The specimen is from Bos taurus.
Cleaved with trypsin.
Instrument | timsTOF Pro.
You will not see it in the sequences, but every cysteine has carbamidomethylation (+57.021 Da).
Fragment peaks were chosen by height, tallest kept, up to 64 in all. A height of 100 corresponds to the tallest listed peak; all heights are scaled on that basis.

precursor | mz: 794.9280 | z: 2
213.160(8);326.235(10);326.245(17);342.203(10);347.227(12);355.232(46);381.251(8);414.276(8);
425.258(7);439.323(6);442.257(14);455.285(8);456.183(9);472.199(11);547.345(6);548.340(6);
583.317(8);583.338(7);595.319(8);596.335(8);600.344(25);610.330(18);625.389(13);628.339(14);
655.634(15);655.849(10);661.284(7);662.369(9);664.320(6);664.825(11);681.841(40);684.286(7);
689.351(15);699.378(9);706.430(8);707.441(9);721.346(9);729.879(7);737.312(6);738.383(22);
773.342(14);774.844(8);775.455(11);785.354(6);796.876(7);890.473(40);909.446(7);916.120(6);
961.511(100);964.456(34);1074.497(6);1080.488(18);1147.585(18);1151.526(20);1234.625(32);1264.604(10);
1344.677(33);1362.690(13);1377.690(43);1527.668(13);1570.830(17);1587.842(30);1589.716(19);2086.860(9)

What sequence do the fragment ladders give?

The neutral mass is 1587.841 Da for the 2+ precursor at m/z 794.9280.

For the y series, read from the C-terminus and start from water plus a proton (19.018):
y 347.227: +328.209 = residues left unassigned
y 547.345: +200.118 = possibly L/I + S, or T + V (order not shown)
y 662.369: +115.024 = D
y 775.455: +113.086 = L/I
y 890.473: +115.018 = D
y 961.511: +71.038 = A
y 1147.585: +186.074 = W
y 1234.625: +87.040 = S
y 1362.690: +128.065 = Q
From the last y ion up to MH+: 226.16 = tentatively L/I + L/I

The b ions, taken from the N-terminus, build up from a proton (1.007):
b 355.232: +354.225 = residues left unassigned
b 442.257: +87.025 = S
b 628.339: +186.082 = W
b 699.378: +71.039 = A

These singly charged ions give only part of the sequence: (226.16 Da)QSWADLD(200.118 Da)(328.209 Da). Read L as L or I.

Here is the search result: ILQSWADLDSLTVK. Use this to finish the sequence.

226.16 = IL (calculated 226.168)
200.118 = SL (calculated 200.116)
328.209 = TVK (calculated 328.211)
Total: 1587.851 Da calculated, 1587.841 Da from the precursor.

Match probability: 99%
Marked peaks: {"y3": 347.227, "b3": 355.232, "b4": 442.257, "y5": 547.345, "a5": 600.344, "b5-H2O": 610.330, "b5": 628.339, "y6": 662.369, "y12 2+": 681.841, "b6": 699.378, "y13-NH3 2+": 729.879, "y13 2+": 738.383, "y7": 775.455, "y8": 890.473, "y9": 961.511, "y10": 1147.585, "y11": 1234.625, "y12-H2O": 1344.677, "y12": 1362.690}